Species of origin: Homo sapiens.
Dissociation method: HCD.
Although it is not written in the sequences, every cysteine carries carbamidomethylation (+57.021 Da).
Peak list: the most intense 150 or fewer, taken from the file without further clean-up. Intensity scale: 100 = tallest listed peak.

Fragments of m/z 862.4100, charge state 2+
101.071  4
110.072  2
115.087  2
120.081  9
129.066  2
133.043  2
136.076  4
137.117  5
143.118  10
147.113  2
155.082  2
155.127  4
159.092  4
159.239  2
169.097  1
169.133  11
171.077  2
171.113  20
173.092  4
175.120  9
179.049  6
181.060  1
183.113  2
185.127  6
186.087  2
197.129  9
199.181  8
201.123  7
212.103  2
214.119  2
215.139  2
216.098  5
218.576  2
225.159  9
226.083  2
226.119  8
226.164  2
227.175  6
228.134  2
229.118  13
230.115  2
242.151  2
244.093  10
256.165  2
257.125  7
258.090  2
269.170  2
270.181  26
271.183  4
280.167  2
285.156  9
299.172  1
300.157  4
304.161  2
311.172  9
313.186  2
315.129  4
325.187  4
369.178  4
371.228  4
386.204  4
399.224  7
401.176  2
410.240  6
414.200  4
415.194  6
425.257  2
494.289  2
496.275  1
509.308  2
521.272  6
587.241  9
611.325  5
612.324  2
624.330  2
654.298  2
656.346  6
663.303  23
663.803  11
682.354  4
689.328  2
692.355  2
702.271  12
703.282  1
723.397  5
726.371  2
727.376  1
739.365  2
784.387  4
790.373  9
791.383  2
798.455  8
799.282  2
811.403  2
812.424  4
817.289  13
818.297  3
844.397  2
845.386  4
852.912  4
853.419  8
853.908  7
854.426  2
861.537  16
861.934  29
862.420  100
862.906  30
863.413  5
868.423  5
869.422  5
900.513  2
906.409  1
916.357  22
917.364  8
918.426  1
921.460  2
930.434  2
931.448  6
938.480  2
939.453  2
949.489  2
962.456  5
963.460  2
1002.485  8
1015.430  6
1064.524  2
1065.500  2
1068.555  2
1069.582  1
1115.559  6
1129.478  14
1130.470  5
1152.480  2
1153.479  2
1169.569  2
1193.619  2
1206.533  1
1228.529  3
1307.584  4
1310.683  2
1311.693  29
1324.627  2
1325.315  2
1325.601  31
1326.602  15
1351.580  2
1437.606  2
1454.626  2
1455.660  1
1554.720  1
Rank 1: GLVEPVNVVDN(deam)GDGTHT
Chance of being right: 0.99
Modifications: deamidation on N11 | Formula: C72H114N20O29 | Calculated mass: 1722.8061 Da | Mass error: -0.4 ppm | Cleavages seen: 12 of 16 | Observed mass: 1722.805 Da
Explained peaks: 257.13 [y(2)] | 415.19 [y(4)] | 587.24 [y(6)] | 702.27 [y(7)] | 817.29 [y(8)] | 916.36 [y(9)] | 1015.43 [y(10)] | 1129.48 [y(11)] | 1228.53 [y(12)] | 1325.60 [y(13)] | 663.30 [y(13)^2] | 1454.63 [y(14)] | 171.11 [b(2)] | 270.18 [b(3)] | 399.22 [b(4)] | 496.28 [b(5)] | 799.28 [y(8)-18] | 1307.58 [y(13)-18] | 654.30 [y(13)-18^2] | 1437.61 [y(14)-17] | 692.36 [b(7)-17] | 143.12 [a(2)] | 371.23 [a(4)] | 853.91 [p-17^2] | 311.17 [internal-PVN] | 313.19 [internal-VNV] | 410.24 [internal-PVNV] | 509.31 [internal-PVNVV] | 110.07 [imm H] | 271.18 [b(3) isotope] | 663.80 [y(13)^2 isotope] | 818.30 [y(8) isotope] | 917.36 [y(9) isotope] | 1326.60 [y(13) isotope]